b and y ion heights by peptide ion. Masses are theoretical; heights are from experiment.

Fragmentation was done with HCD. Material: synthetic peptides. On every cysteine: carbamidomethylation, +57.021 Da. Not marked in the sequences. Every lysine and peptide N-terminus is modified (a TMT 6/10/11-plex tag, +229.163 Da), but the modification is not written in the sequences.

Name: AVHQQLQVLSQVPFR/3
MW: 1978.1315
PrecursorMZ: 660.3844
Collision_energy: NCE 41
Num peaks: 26
175.119 24 y1
210.124 2 y3++
269.171 20 b3++
301.207 61 b1
322.187 2 y2
333.200 78 b4++
397.230 82 b5++
400.276 100 b2
419.240 26 y3
453.772 22 b6++
517.801 13 b7++
518.309 15 y4
537.335 79 b3
567.335 2 b8++
646.367 6 y5
665.393 23 b4
733.399 27 y6
793.452 7 b5
829.483 2 b13++
846.483 28 y7
906.536 2 b6
945.552 19 y8
1034.594 1 b7
1073.610 17 y9
1186.694 7 y10
1314.753 2 y11

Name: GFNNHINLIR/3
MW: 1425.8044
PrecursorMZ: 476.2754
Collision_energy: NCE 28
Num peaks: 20
175.119 26 y1
287.192 2 b1
288.203 6 y2
314.711 1 y5++
383.240 34 y6++
400.206 97 b5++
401.287 10 y3
434.260 7 b2
440.262 4 y7++
456.748 20 b6++
513.770 22 b7++
515.330 100 y4
548.303 16 b3
570.312 11 b8++
570.817 7 y9++
626.854 3 b9++
628.414 53 y5
662.346 51 b4
765.473 4 y6
799.405 6 b5

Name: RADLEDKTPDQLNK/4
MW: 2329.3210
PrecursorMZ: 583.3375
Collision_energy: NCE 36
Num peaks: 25
286.671 50 b3++
376.276 20 y1
407.735 6 b5++
429.587 5 b7+++
463.270 11 b8+++
465.248 22 b6++
472.274 4 y6++
490.319 48 y2
533.963 100 b10+++
572.335 6 b3
576.649 38 b11+++
603.403 19 y3
614.344 12 b12+++
643.877 5 b7++
652.358 2 b13+++
694.401 9 b8++
701.427 12 y8++
731.461 17 y4
758.940 1 y9++
800.441 23 b10++
846.488 4 y5
864.470 13 b11++
880.004 11 y11++
929.489 5 b6
943.541 8 y6

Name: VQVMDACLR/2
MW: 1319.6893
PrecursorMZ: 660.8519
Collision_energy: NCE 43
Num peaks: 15
175.119 60 y1
288.203 13 y2
329.239 44 b1
448.234 8 y3
457.297 51 b2
519.271 100 y4
556.366 31 b3
634.298 5 y5
687.406 9 b4
765.338 7 y6
802.433 47 b5
864.407 7 y7
873.470 14 b6
992.465 9 y8
1033.501 4 b7

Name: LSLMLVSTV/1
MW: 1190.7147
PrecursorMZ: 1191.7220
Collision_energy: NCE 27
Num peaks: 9
343.254 10 b1
430.286 8 b2
543.370 18 b3
674.411 39 b4
787.495 71 b5
849.475 1 y8
886.563 100 b6
973.595 35 b7
1074.643 14 b8

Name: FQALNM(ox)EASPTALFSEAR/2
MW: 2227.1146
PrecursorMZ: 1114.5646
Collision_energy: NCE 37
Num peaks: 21
175.119 32 y1
246.156 50 y2
375.199 7 y3
377.239 77 b1
462.231 14 y4
505.297 100 b2
576.334 90 b3
609.299 16 y5
689.418 60 b4
722.383 12 y6
793.420 13 y7
803.461 44 b5
894.468 3 y8
950.497 3 b6
991.521 37 y9
1078.553 21 y10
1079.539 10 b7
1149.590 28 y11
1150.576 14 b8
1237.608 6 b9
1278.632 13 y12

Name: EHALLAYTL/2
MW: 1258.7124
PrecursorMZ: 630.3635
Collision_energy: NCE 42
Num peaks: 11
132.102 8 y1
233.150 23 y2
340.700 93 b4++
359.213 17 b1
397.242 24 b5++
432.761 4 b6++
496.272 53 b2
567.309 100 b3
680.393 56 b4
793.477 19 b5
864.514 9 b6

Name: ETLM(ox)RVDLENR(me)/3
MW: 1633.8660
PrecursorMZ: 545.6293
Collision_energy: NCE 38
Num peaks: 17
189.135 39 y1
303.178 68 y2
359.213 15 b1
380.203 1 y6++
432.220 12 y3
438.744 6 b5++
458.254 11 y7++
460.260 28 b2
545.304 100 y4
573.345 36 b3
602.334 4 b8++
638.838 2 y10++
660.331 45 y5
666.855 9 b9++
720.380 3 b4
723.877 3 b10++
759.400 21 y6

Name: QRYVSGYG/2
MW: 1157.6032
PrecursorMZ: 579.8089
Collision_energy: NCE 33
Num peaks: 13
239.103 64 y2
296.124 10 y3
358.229 15 b1
383.156 13 y4
388.734 27 b4++
432.250 33 b5++
460.761 76 b6++
514.330 12 b2
542.293 100 b7++
776.462 10 b4
801.389 12 y7
863.494 7 b5
920.515 34 b6

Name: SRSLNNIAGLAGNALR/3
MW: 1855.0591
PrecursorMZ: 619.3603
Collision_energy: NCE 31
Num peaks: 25
175.119 36 y1
280.671 9 b3++
288.203 4 y2
394.235 9 b5++
451.256 51 b6++
473.283 2 y4
507.798 62 b7++
530.305 26 y5
543.317 77 b8++
571.828 36 b9++
601.342 51 y6
628.370 45 b10++
663.888 34 b11++
692.389 11 y14++
714.426 15 y7
749.420 34 b13++
770.439 9 y15++
771.447 89 y8
784.939 38 b14++
841.481 23 b15++
842.484 100 y9
901.505 13 b6
955.568 13 y10
1014.589 6 b7
1142.648 6 b9

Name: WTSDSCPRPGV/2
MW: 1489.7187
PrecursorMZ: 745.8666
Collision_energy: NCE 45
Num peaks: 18
118.086 1 y1
175.108 4 y2
272.160 100 y3
416.250 35 b1
428.262 2 y4
517.297 15 b2
525.314 24 y5
604.329 10 b3
610.290 1 b8++
685.345 5 y6
719.356 50 b4
772.377 47 y7
806.388 13 b5
887.404 2 y8
966.419 5 b6
974.436 4 y9
1063.472 1 b7
1075.484 5 y10

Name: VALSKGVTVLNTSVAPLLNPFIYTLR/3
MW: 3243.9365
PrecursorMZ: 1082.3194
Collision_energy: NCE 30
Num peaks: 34
175.119 3 y1
329.239 5 b1
389.251 3 y3
400.276 2 b2
513.360 2 b3
552.314 4 y4
557.373 6 b7++
607.897 9 b8++
657.431 17 b9++
673.895 10 y11++
709.414 8 y12++
713.974 20 b10++
770.995 24 b11++
821.519 21 b12++
865.035 37 b13++
909.519 17 y7
914.569 31 b14++
950.088 100 b15++
957.650 2 b5
1023.562 14 y8
1111.698 7 b18++
1113.740 3 b7
1136.646 7 y9
1168.719 6 b19++
1249.730 3 y10
1313.856 3 b9
1346.783 66 y11
1417.820 29 y12
1426.940 3 b10
1458.860 4 y25++
1516.889 8 y13
1603.921 7 y14
1819.011 3 y16
1828.131 2 b14